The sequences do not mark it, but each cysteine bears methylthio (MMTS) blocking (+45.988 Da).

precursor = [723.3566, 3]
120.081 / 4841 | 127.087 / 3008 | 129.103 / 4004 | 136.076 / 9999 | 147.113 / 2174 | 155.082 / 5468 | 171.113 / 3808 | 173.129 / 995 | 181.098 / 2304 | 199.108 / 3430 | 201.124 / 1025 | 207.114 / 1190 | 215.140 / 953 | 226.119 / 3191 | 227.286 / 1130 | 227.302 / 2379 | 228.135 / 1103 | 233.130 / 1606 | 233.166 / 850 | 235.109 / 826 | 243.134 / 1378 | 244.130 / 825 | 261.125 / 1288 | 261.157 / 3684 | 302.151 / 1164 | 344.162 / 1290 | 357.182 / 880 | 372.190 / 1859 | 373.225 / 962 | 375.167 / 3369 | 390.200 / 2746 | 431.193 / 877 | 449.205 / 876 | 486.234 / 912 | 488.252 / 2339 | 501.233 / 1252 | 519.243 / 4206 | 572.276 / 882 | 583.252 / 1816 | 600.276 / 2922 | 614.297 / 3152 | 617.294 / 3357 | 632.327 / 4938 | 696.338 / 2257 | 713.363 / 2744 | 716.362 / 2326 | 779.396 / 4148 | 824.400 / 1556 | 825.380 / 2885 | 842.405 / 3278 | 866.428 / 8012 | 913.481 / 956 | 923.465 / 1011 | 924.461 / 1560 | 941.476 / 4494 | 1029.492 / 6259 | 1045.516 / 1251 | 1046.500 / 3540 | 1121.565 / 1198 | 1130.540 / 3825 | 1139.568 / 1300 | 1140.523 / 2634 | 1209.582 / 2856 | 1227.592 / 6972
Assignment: GPAPYNLEVPTYSFLEENK (prob. 99%)
Elemental formula: C100H146N22O32 | Intensity explained: 87% | Cleavages seen: 16 of 18 | Measured neutral mass: 2167.048 Da
Annotated peaks:
120.081 / 4841 F immonium | 127.087 / 3008 a2 | 129.103 / 4004 y1-H2O | 136.076 / 9999 Y immonium | 147.113 / 2174 y1 | 155.082 / 5468 b2 | 171.113 / 3808 int. PT-CO | 173.129 / 995 ? | 181.098 / 2304 int. PT-H2O | 199.108 / 3430 int. PT | 201.124 / 1025 ? | 207.114 / 1190 int. SF-CO | 215.140 / 953 int. LE-CO | 226.119 / 3191 b3 | 227.286 / 1130 ? | 227.302 / 2379 ? | 228.135 / 1103 int. NL | 233.130 / 1606 int. PY-CO | 233.166 / 850 ? | 235.109 / 826 int. SF | 243.134 / 1378 int. LE | 244.130 / 825 y2-NH3 | 261.125 / 1288 int. PY | 261.157 / 3684 y2 | 302.151 / 1164 ? | 344.162 / 1290 ? | 357.182 / 880 ? | 372.190 / 1859 y3-H2O | 373.225 / 962 ? | 375.167 / 3369 int. PYN | 390.200 / 2746 y3 | 431.193 / 877 ? | 449.205 / 876 int. PTYS | 486.234 / 912 b5 | 488.252 / 2339 int. PYNL | 501.233 / 1252 y4-H2O | 519.243 / 4206 y4 | 572.276 / 882 ? | 583.252 / 1816 b6-NH3 | 600.276 / 2922 b6 | 614.297 / 3152 y10++ | 617.294 / 3357 int. PYNLE | 632.327 / 4938 y5 | 696.338 / 2257 b7-NH3 | 713.363 / 2744 b7 | 716.362 / 2326 int. PYNLEV | 779.396 / 4148 y6 | 824.400 / 1556 b8-H2O | 825.380 / 2885 b8-NH3 | 842.405 / 3278 b8 | 866.428 / 8012 y7 | 913.481 / 956 a9 | 923.465 / 1011 ? | 924.461 / 1560 ? | 941.476 / 4494 b9 | 1029.492 / 6259 y8 | 1045.516 / 1251 ? | 1046.500 / 3540 ? | 1121.565 / 1198 b11-H2O | 1130.540 / 3825 y9 | 1139.568 / 1300 b11 | 1140.523 / 2634 ? | 1209.582 / 2856 y10-H2O | 1227.592 / 6972 y10

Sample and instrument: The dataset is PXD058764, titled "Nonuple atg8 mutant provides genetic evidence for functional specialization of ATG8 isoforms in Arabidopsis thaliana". The origin of the sample is Arabidopsis thaliana. Experimental condition: strain: Col-0; material: seedlings, 7-day-old; extract: streptavidin pull-down of biotinylated proteins, on-bead trypsin digest. The peptides result from digestion with trypsin. Fragmentation by HCD; spectra measured on Orbitrap Exploris 480.